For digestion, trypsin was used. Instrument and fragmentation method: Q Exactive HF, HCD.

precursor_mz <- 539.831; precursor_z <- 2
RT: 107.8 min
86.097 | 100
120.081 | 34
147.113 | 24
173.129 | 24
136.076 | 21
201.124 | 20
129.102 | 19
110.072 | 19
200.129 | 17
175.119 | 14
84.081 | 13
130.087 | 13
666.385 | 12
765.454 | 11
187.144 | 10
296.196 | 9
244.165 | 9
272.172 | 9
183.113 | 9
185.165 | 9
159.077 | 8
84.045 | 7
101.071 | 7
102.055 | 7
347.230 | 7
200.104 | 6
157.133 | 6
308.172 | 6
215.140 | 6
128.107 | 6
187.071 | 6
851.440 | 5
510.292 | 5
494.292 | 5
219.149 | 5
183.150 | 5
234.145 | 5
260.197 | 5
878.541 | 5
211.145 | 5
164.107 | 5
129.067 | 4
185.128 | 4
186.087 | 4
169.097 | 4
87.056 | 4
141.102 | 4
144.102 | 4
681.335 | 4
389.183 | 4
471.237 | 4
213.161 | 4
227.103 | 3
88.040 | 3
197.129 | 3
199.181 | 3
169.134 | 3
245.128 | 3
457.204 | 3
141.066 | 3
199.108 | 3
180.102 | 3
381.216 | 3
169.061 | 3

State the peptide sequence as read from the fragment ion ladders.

The precursor is at m/z 539.831, its charge is 2+, and its neutral mass is 1077.647 Da.

The y-ion series, read from the C-terminus, with a start of 19.018 (water plus a proton):
y1 147.113: +128.095 = K
y2 260.197: +113.084 = L/I
y3 347.230: +87.033 = S
y4 510.292: +163.062 = Y
y? 666.385: +156.093 = perhaps R, or G + V (order unknown)
y? 765.454: +99.069 = V
y? 878.541: +113.087 = L/I
Remaining mass between the last y ion and MH+: 200.11 = perhaps L/I + S, or T + V (order unknown)

Reading, N- to C-terminus: (200.11 Da)LV(156.093 Da)YSLK (unresolved stretches are given as masses). Any L could be I.

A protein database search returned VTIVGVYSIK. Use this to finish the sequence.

200.11 = VT (calculated 200.116)
156.093 = GV (calculated 156.090)
The whole peptide comes to 1077.643 Da, against 1077.647 measured.

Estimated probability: 0.99
Annotated peaks: 147.113 = y1, 260.197 = y2, 347.230 = y3, 510.292 = y4, 666.385 = y6, 765.454 = y7, 878.541 = y8, 201.124 = b2, 129.102 = y1-H2O, 130.087 = y1-NH3, 183.113 = b2-H2O, 296.196 = b3-H2O, 173.129 = a2, 185.165 = internal IV-CO, 187.144 = internal TI-CO, 197.129 = internal TI-H2O, 213.161 = internal IV, 215.140 = internal TI, 84.081 = Imm-K-NH3, 86.097 = Imm-L/I, 136.076 = Imm-Y